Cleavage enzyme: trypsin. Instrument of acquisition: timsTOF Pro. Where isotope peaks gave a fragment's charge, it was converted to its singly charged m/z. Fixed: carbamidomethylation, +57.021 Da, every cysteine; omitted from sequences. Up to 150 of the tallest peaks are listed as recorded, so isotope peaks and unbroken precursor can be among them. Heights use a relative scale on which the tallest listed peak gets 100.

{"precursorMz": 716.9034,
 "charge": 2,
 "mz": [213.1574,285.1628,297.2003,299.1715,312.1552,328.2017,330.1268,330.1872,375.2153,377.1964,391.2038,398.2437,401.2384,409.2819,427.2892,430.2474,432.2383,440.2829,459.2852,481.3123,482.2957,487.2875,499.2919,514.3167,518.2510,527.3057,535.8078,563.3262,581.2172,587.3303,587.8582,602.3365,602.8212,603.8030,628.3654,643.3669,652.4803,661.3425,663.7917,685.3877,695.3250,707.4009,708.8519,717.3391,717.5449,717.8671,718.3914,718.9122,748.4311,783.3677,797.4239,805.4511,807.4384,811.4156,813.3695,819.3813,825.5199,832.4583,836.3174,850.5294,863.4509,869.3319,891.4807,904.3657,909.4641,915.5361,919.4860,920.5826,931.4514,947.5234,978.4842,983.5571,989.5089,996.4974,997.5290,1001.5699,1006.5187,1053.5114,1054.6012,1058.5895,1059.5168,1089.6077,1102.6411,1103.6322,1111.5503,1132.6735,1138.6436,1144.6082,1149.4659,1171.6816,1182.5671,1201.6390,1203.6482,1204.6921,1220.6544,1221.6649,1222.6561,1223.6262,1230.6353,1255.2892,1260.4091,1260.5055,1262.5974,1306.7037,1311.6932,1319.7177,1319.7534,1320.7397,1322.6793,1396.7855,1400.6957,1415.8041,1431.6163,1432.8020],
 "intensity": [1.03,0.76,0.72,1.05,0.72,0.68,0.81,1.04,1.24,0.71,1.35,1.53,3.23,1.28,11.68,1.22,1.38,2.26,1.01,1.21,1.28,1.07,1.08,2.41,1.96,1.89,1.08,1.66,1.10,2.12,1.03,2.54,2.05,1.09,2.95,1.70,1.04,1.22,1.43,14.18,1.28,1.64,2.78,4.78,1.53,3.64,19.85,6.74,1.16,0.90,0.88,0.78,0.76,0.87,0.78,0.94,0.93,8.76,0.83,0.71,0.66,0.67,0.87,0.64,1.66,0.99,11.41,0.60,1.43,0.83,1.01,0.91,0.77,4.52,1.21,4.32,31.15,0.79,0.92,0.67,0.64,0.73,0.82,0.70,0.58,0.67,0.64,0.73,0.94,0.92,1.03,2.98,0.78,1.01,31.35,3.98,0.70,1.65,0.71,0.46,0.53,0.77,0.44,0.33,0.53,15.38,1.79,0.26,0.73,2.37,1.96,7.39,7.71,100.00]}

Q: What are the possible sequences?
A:
1) IVK[hydroxyisobutyryl]SSFGPVGLDK [probable]

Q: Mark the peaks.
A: 213.1574 = b2, 401.2384 = int(VK[hydroxyisobutyryl]S), 409.2819 = b3-H2O, 427.2892 = b3, 432.2383 = y4, 514.3167 = b4, 628.3654 = y6, 685.3877 = y7, 748.4311 = b6, 805.4511 = b7, 832.4583 = y8, 919.4860 = y9, 983.5571 = b9-H2O, 989.5089 = y10-NH3, 1001.5699 = b9, 1006.5187 = y10, 1058.5895 = b10, 1171.6816 = b11, 1220.6544 = y11, 1221.6649 = y11 M+1, 1319.7177 = y12, 1432.8020 = prec

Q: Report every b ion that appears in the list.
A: b2, b3, b4, b6, b7, b9, b10 and b11.

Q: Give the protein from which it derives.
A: T-complex protein 1 subunit alpha (Tcp1, P11983), residues 31 to 43.

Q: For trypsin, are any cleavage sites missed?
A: Zero.

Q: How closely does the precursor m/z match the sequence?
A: Calculation gives m/z 716.9059, hence an error of -3.5 ppm.